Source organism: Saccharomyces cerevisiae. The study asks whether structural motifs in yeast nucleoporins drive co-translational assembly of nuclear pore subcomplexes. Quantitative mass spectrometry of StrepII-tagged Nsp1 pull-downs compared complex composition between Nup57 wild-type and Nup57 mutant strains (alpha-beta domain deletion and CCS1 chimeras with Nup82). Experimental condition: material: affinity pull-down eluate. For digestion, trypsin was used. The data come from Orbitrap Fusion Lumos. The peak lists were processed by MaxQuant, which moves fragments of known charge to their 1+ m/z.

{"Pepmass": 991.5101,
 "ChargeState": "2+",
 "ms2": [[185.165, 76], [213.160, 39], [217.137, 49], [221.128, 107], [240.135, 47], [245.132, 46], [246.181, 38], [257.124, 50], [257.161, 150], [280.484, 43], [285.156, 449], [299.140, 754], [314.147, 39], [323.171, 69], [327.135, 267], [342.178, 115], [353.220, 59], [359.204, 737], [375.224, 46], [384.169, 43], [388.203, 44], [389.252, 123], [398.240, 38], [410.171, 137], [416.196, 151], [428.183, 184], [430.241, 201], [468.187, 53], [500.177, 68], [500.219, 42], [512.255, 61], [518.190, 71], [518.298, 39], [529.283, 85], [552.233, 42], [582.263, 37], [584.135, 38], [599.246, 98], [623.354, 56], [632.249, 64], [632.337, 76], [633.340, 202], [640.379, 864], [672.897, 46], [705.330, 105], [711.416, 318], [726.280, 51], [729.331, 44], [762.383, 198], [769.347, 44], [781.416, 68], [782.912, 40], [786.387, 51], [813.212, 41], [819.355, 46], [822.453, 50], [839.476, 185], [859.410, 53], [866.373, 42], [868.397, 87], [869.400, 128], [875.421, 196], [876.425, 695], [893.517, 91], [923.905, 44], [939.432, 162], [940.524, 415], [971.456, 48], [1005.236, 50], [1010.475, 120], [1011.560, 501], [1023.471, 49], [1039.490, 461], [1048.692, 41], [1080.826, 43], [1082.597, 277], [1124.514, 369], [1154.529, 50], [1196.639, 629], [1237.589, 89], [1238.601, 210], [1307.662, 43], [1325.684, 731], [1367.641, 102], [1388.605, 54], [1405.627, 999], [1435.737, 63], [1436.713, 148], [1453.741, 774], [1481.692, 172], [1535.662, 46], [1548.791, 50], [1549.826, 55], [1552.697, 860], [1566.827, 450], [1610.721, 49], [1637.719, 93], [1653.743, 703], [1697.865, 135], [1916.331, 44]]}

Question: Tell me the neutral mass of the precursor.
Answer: The m/z less the proton mass (1.00728), all multiplied by 2, is 1981.006 Da.

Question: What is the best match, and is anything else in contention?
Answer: GNIMLQENAATQAPLAPSR
Match confidence: high, 99%

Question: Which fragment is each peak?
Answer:
359.204  y3
430.241  y4
640.379  y6
711.416  y7
839.476  y8
940.524  y9
1011.560  y10
1082.597  y11
1196.639  y12
1325.684  y13
1453.741  y14
1566.827  y15
1697.865  y16
285.156  b3
416.196  b4
529.283  b5
786.387  b7
971.456  b9
342.178  y3-NH3
623.354  y6-NH3
822.453  y8-NH3
1307.662  y13-H2O
1435.737  y14-H2O
1436.713  y14-NH3
512.255  b5-NH3
257.161  a3
388.203  a4
217.137  internal-IM-CO
245.132  internal-IM
257.124  internal-NAA
353.220  internal-APLA